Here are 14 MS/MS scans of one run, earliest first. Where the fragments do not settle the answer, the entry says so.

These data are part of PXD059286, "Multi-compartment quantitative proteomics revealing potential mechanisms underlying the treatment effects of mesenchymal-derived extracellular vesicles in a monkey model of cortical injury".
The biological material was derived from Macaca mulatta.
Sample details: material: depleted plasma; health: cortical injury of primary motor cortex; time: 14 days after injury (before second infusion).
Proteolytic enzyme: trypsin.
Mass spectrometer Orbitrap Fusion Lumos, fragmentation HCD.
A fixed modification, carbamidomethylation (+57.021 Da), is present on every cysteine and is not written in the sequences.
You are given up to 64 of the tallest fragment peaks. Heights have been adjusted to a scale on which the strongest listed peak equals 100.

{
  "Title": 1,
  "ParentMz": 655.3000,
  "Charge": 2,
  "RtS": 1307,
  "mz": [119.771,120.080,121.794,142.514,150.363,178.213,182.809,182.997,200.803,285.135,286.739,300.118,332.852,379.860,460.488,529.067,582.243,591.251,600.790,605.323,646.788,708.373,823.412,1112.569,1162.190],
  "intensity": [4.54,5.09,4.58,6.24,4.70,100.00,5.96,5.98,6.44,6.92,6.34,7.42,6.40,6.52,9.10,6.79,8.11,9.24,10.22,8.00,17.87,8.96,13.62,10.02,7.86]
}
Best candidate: SDFHDNRYQK [moderate, 80%]; anything else [very weak, 20%]
Measured neutral mass: 1308.585 Da
What each peak is: imm(F) = 120.080; b9²⁺ = 582.243; p-NH3²⁺ = 646.788; y5 = 708.373; y6 = 823.412

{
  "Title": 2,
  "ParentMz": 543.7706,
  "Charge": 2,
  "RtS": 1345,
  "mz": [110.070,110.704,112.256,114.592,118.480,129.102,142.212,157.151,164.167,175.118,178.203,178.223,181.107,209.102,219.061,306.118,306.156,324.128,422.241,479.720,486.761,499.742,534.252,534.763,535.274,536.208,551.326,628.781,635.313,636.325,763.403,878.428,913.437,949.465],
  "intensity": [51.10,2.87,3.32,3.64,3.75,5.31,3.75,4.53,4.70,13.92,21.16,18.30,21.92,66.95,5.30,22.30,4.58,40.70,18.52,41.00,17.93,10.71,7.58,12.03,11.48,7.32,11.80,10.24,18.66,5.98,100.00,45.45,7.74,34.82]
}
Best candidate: HADPDFTRK [moderate, 80%]; anything else [very weak, 20%]
Measured neutral mass: 1085.527 Da
What each peak is: imm(H) = 110.070; y1-H2O = 129.102; a2 = 181.107; b2 = 209.102; b3-H2O = 306.118; b3 = 324.128; p-H2O²⁺ = 534.763; b5 = 536.208; y4 = 551.326; y6 = 763.403; y7 = 878.428; y8 = 949.465

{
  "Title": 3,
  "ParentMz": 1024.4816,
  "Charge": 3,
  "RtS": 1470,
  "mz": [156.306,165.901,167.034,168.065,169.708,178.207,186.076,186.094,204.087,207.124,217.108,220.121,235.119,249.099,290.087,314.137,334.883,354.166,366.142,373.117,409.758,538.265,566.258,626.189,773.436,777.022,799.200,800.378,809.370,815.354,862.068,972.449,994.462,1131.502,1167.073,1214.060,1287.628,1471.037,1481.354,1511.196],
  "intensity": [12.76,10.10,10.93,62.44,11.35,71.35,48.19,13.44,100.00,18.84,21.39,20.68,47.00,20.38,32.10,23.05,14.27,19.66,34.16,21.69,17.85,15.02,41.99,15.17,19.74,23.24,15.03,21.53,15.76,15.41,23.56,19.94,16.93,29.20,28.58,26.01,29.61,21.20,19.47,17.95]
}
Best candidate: no peptide assigned
Measured neutral mass: 3070.423 Da

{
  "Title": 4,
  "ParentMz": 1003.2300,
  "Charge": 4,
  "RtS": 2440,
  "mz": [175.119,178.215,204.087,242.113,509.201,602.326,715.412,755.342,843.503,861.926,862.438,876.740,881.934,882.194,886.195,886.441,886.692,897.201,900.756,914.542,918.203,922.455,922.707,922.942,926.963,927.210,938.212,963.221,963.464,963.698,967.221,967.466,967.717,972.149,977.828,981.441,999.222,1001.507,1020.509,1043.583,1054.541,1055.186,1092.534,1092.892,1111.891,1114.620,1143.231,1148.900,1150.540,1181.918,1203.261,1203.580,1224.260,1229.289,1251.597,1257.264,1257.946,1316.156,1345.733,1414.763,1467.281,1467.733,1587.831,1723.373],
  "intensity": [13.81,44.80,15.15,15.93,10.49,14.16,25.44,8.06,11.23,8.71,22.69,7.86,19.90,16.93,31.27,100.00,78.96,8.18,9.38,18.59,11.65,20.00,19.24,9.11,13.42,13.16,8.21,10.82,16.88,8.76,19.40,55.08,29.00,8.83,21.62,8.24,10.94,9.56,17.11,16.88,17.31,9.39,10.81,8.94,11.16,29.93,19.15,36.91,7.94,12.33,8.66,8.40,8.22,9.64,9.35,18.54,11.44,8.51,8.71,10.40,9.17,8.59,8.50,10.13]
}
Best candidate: no peptide assigned
Measured neutral mass: 4008.891 Da

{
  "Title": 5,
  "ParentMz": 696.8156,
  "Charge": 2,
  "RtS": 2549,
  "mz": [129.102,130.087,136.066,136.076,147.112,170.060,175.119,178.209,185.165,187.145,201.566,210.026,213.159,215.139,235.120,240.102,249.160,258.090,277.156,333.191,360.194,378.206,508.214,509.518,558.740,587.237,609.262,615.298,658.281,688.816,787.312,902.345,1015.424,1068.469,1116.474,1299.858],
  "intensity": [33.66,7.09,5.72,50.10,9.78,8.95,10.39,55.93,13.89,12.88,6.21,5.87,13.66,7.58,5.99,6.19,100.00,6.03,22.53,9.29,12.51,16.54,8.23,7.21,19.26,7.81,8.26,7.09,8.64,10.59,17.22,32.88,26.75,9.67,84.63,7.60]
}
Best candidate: unassigned
Measured neutral mass: 1391.617 Da

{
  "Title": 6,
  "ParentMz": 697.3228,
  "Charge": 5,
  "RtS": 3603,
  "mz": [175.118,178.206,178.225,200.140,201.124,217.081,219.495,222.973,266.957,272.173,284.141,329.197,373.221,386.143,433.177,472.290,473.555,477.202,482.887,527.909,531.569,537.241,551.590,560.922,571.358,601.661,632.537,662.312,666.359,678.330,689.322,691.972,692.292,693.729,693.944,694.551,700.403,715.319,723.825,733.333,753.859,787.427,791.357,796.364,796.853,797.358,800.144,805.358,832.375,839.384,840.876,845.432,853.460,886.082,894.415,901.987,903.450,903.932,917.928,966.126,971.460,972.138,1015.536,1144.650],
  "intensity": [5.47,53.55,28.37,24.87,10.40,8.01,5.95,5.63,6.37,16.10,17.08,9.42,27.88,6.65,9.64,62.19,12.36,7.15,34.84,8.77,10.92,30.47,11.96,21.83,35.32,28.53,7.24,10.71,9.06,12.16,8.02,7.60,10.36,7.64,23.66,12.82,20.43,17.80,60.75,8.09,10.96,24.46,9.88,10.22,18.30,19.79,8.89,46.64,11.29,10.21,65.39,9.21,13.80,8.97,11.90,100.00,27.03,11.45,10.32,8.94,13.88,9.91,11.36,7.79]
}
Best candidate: no confident match
Measured neutral mass: 3481.578 Da

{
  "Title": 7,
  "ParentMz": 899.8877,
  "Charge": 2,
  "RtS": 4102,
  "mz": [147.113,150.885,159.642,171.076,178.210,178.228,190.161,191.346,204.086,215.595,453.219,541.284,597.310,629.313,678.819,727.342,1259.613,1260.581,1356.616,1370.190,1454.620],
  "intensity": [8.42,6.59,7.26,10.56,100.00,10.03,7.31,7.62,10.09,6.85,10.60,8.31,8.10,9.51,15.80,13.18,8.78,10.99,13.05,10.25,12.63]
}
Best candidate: none found
Measured neutral mass: 1797.761 Da

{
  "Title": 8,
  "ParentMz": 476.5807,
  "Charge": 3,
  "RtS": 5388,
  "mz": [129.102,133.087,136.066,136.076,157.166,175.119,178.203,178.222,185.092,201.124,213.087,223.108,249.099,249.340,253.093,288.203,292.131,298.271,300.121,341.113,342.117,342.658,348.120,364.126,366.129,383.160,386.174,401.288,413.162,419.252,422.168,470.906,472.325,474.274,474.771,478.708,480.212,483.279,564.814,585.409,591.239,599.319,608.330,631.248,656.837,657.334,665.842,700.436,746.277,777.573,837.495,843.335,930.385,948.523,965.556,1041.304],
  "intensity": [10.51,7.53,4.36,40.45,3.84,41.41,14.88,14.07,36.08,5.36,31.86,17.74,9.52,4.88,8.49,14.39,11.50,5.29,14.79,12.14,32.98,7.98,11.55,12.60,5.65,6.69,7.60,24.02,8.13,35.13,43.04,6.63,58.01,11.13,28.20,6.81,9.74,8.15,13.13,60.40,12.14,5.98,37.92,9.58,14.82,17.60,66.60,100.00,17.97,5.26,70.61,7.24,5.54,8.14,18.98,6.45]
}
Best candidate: not identified
Measured neutral mass: 1426.720 Da

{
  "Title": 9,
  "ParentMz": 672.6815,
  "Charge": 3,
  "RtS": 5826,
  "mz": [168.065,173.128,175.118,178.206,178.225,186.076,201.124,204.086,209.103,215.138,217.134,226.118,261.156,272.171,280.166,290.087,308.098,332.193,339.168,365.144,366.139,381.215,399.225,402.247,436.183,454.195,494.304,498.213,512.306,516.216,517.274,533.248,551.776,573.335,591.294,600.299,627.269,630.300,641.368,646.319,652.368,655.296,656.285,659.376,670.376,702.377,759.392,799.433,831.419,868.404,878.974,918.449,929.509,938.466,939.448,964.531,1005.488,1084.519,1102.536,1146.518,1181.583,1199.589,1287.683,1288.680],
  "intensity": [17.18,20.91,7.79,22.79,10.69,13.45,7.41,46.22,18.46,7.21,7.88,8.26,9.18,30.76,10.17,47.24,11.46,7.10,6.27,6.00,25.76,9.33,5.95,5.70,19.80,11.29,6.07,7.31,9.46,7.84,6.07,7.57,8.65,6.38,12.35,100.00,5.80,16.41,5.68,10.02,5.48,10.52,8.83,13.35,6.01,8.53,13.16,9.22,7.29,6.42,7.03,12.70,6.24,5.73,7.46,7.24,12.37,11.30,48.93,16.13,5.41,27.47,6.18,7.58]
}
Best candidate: ASPTVTLFPPSSEELQANK [strong, 95%]
Measured neutral mass: 2015.023 Da
What each peak is: y2 = 261.156; y3 = 332.193; b4-H2O = 339.168; int PTVT = 399.225; int PTVTL = 512.306; y10²⁺ = 551.776; y5 = 573.335; y11-H2O²⁺ = 591.294; y11²⁺ = 600.299; b7-H2O = 652.368; int PTVTLF = 659.376; b7 = 670.376; y6 = 702.377; b8-H2O = 799.433; y7 = 831.419; y8 = 918.449; y9 = 1005.488; y10-H2O = 1084.519; y10 = 1102.536; y11-H2O = 1181.583; y11 = 1199.589

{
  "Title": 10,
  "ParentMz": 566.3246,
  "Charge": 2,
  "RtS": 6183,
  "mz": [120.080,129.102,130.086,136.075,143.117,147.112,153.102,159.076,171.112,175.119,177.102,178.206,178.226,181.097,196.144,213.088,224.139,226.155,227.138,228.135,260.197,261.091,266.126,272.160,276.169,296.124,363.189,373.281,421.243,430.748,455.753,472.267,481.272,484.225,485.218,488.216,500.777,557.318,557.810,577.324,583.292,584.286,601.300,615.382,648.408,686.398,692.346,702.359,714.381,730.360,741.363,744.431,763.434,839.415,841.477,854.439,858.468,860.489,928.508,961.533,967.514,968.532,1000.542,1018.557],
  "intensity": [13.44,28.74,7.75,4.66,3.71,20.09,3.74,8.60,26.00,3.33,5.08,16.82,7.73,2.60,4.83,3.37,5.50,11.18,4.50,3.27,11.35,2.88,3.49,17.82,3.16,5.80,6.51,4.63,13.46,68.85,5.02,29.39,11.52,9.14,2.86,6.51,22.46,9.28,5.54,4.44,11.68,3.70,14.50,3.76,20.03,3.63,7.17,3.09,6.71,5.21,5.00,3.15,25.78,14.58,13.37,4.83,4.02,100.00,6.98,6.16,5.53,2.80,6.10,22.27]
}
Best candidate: unassigned
Measured neutral mass: 1130.635 Da

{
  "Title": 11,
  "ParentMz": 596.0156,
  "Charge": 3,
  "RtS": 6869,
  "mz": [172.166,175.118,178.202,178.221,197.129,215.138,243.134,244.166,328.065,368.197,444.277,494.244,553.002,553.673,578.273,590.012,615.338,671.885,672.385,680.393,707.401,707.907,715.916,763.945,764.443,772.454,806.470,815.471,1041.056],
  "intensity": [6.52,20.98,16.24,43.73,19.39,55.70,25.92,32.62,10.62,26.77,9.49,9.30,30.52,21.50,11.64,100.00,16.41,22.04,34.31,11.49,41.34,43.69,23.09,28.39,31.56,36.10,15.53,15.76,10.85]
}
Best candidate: ELLALIRLEREFQR [moderate, 80%]; anything else [very weak, 20%]
Measured neutral mass: 1785.025 Da
What each peak is: y1 = 175.118; a2 = 215.138; b2 = 243.134; y5²⁺ = 368.197; y13³⁺ = 553.002; p-H2O³⁺ = 590.012; y9-NH3²⁺ = 615.338; y10-NH3²⁺ = 671.885; y10-NH3²⁺ M+1 = 672.385; y10²⁺ = 680.393; y11-NH3²⁺ = 707.401; y11-NH3²⁺ M+1 = 707.907; y11²⁺ = 715.916; y12-NH3²⁺ = 763.945; y12-NH3²⁺ M+1 = 764.443; y12²⁺ = 772.454; b13²⁺ = 806.470

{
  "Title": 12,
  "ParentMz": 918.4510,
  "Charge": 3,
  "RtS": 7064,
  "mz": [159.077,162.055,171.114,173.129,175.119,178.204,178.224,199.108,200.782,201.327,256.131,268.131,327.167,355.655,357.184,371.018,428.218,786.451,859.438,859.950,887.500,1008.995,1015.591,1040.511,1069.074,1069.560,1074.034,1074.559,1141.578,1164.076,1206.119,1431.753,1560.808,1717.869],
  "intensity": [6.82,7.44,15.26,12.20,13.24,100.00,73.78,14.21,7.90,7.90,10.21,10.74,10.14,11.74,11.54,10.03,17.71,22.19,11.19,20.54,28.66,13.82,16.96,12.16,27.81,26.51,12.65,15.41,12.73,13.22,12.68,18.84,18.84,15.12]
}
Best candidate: no reliable match
Measured neutral mass: 2752.331 Da

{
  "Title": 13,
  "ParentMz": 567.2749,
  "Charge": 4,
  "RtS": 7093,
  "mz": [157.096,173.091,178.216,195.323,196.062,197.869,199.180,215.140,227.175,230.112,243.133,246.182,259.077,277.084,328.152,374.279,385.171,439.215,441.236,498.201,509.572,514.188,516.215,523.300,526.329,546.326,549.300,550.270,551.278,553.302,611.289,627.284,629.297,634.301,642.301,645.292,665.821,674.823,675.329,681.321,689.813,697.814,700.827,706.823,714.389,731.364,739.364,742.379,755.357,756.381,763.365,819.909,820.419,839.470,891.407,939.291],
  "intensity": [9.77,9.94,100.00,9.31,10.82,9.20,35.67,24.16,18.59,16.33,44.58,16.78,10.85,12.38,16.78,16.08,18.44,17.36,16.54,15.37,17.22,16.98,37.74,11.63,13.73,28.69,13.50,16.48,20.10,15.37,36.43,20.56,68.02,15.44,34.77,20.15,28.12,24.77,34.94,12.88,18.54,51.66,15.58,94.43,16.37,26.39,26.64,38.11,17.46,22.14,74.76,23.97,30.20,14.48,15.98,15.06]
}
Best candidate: none found
Measured neutral mass: 2265.070 Da

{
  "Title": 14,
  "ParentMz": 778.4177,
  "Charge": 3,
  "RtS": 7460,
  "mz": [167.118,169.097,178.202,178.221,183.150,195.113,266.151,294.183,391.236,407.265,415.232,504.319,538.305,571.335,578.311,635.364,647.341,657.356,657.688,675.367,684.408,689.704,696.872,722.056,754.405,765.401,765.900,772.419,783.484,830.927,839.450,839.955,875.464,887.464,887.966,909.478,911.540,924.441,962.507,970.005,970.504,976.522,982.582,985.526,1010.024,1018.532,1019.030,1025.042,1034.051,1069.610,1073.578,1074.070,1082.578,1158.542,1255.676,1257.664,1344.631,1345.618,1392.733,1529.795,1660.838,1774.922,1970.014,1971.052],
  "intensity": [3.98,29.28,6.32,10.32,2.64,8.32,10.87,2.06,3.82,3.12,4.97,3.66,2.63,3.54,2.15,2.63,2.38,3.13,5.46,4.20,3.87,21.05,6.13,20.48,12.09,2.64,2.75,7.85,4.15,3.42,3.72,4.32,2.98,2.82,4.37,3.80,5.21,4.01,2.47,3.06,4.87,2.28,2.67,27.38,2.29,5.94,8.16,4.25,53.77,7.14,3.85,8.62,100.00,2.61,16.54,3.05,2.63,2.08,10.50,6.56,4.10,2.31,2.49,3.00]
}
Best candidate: unassigned
Measured neutral mass: 2332.231 Da